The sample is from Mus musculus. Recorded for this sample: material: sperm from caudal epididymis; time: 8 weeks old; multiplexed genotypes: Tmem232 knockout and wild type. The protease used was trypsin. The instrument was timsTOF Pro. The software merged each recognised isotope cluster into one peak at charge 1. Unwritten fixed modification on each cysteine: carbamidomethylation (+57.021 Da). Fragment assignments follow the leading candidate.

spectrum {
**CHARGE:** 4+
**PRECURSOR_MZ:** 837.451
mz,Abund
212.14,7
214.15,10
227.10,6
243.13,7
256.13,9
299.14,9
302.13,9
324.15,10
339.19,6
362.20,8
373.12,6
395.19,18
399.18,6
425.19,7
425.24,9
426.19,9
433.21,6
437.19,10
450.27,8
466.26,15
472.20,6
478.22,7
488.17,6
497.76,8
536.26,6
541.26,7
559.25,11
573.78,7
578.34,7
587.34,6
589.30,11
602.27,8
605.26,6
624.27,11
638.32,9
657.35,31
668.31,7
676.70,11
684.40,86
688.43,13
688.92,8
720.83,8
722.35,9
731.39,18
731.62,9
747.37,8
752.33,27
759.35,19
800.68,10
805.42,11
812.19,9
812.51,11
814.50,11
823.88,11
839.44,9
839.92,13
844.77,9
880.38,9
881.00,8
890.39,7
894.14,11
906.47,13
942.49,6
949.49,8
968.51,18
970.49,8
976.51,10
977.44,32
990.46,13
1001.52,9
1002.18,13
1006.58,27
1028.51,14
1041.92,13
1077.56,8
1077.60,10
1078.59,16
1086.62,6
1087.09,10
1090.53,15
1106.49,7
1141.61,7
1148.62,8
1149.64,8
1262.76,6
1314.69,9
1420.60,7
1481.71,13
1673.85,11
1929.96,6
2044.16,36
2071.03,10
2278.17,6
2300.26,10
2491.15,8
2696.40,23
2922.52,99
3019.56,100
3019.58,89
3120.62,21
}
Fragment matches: y5 587.34, y6 684.40, y7 812.51, y9 1006.58, y10 1077.60, y16++ 881.00, y24 2696.40, y25+++ 942.49, y26 2922.52, y27 3019.56, y28 3120.62, y21-NH3++ 1141.61, int PPEA 395.19, int PGKEE 541.26, int PEAYY 624.27
Peptide candidates:
  LLTPPEAYYQQPGKEEQILAAGHKPGLLER 0.90
Modifications: none; Elemental formula: C152H240N40O45; Theoretical neutral mass: 3345.7721 Da; Intensity explained: 31%; Bond coverage: 11 of 29; Protein: 4-hydroxyphenylpyruvate dioxygenase-like protein (Hpdl, Q8K248); Species: Mus musculus